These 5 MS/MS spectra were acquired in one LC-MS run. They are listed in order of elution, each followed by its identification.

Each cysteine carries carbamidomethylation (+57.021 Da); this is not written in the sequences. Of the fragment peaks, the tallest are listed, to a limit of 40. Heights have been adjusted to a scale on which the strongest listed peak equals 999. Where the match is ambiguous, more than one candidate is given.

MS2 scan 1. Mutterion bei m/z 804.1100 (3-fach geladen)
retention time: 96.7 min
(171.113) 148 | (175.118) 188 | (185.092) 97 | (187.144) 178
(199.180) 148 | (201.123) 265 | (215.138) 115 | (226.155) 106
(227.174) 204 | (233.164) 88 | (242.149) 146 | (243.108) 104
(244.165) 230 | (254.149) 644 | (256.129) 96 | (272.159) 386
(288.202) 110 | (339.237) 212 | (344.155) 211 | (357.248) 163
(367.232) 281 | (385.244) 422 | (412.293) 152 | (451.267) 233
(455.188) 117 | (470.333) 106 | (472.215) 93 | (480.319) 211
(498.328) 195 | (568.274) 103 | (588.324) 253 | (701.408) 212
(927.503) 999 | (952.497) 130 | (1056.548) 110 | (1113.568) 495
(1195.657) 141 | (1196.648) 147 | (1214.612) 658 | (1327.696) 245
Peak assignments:
ion	m/z
b_2	171.113
y_1	175.118
int(TI-CO)	187.144
int(IL-CO)	199.180
int(TI)	215.138
int(IL)	227.174
int(IQ)	242.149
int(NQ)	243.108
a_3	244.165
b_3-H2O	254.149
b_3	272.159
y_2	288.202
int(QTN)	344.155
a_4	357.248
b_4-H2O	367.232
b_4	385.244
y_3	451.267
a_5	470.333
int(QTNQ)	472.215
b_5-H2O	480.319
b_5	498.328
y_4	588.324
y_5	701.408
y_7	927.503
y_8	1056.548
y_9	1113.568
y_10	1214.612
y_11	1327.696
Peptide: IGTILIQTNQLTGEPELHYLR at M+1
Certainty: 90%
Modifications: none
Protein's organism: Homo sapiens

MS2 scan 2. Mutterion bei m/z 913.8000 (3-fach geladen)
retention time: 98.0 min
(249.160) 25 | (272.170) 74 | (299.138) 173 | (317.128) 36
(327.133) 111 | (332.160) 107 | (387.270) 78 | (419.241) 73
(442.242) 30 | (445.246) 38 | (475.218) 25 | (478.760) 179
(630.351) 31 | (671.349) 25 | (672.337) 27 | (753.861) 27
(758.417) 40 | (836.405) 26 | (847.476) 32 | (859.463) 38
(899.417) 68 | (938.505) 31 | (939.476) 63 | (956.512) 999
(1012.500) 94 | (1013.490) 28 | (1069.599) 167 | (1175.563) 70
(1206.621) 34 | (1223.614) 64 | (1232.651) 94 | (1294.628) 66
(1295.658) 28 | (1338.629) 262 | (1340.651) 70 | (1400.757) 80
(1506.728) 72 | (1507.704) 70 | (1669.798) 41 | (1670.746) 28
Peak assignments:
ion	m/z
a_2	299.138
b_2	327.133
int(PAY)	332.160
y_3	387.270
int(DRVA)	442.242
int(PAYL)	445.246
y_8^2	478.760
y_5	630.351
b_13^2	753.861
y_6	758.417
y_7	859.463
y_8-H2O	938.505
y_8-NH3	939.476
y_8	956.512
y_9	1069.599
y_21^2	1206.621
b_10	1223.614
y_10	1232.651
b_11	1338.629
y_12	1400.757
b_13	1506.728
b_14	1669.798
Peptide: YYLNDLDRVADPAYLPTQQDVLR at M+1
Certainty: 90%
Modifications: none
Protein's organism: Homo sapiens

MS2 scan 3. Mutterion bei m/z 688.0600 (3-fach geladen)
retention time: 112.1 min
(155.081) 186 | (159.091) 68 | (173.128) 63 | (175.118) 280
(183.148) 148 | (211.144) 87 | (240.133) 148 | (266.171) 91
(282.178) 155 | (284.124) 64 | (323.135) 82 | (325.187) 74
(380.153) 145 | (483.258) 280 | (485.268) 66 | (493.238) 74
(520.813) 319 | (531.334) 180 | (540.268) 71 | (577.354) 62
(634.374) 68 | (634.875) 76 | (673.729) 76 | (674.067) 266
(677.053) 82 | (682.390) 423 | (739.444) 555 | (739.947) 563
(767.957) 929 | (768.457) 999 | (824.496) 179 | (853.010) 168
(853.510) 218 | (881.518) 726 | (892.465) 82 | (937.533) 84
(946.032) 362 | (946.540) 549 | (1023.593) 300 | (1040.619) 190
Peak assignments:
ion	m/z
int(GP)	155.081
y_1	175.118
int(PL-CO)	183.148
int(PL)	211.144
y_4^2	266.171
b_2-NH3	284.124
int(PLN)	325.187
y_9^2	520.813
y_4	531.334
y_10^2	577.354
y_11^2	634.374
y_11^2 13C	634.875
prec-NH3^3	682.390
y_13^2	739.444
y_13^2 13C	739.947
y_14^2	767.957
y_14^2 13C	768.457
y_15^2	824.496
y_16^2	853.010
y_16^2 13C	853.510
y_17^2	881.518
y_18-NH3^2	937.533
y_18^2	946.032
y_18^2 13C	946.540
y_9-NH3	1023.593
y_9	1040.619
Peptide: (+43.01)-KEGGLGPLNIPLLADVTRR
Certainty: 90%
Modifications: carbamylation on the N-terminus
Protein's organism: Homo sapiens

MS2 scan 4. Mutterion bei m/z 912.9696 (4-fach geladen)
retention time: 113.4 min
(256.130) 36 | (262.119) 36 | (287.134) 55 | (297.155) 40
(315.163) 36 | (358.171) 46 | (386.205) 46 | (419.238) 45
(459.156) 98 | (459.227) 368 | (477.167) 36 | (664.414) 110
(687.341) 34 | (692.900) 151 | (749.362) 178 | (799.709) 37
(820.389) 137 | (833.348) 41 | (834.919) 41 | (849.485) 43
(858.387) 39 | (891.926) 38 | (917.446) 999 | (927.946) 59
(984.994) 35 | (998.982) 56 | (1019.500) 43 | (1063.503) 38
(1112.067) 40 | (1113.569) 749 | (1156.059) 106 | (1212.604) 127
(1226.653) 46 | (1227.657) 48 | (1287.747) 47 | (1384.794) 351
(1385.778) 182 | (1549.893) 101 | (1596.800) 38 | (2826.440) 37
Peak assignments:
ion	m/z
int(PAS)	256.130
int(SQA)	287.134
b_3-H2O	297.155
b_3	315.163
int(SQAA)	358.171
b_4	386.205
y_3	419.238
y_8^2	459.227
y_6	749.362
y_7	820.389
y_8	917.446
y_10	1113.569
y_11	1226.653
y_11 13C	1227.657
y_14	1549.893
y_28^2	1596.800
Peptide: VSQAAADLLAYCEAHVREDPLIIPVPASENPFR
Certainty: 90%
Modifications: only the fixed ones
Protein's organism: Homo sapiens

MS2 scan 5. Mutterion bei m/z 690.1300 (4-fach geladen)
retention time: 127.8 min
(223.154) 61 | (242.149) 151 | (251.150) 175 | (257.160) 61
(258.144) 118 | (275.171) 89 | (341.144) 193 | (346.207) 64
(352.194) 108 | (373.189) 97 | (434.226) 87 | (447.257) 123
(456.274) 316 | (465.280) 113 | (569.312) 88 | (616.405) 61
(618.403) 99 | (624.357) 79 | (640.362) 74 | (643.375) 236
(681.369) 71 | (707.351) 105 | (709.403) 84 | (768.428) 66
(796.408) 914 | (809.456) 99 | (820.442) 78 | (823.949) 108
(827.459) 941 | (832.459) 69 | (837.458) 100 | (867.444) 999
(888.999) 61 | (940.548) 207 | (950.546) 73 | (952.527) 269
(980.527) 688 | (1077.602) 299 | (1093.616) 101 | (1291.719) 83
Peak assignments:
ion	m/z
int(IH-CO)	223.154
int(LQ)	242.149
int(IH)	251.150
y_2-H2O	257.160
y_2-NH3	258.144
y_2	275.171
int(PAGD)	341.144
y_3	346.207
int(TIH)	352.194
int(LQM)	373.189
b_8^2	434.226
y_4	447.257
b_3	456.274
int(ITIH)	465.280
b_5	624.357
y_6	643.375
y_14^2	768.428
b_7	796.408
y_8-H2O	809.456
y_15-NH3^2	823.949
y_8	827.459
y_15^2	832.459
b_8	867.444
y_16^2	888.999
y_9	940.548
a_9	952.527
b_9	980.527
y_10	1077.602
b_10	1093.616
y_12	1291.719
Peptide: RWLPAGDALLQMITIHLPSPVTAQK at M+1
Certainty: 85%
Other possibilities: RWLPAGDALLQ(+0.98)MITIHLPSPVTAQK (5%)
Modifications: none
Protein's organism: Homo sapiens

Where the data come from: Derived from Homo sapiens. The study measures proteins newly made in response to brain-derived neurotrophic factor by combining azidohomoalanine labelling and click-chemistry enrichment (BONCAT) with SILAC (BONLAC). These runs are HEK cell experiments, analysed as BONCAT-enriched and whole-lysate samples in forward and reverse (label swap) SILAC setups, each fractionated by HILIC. Recorded for this sample: material: cultured cells; fraction: HILIC fraction 10. The digesting enzyme was trypsin. Peptide fragmentation: HCD.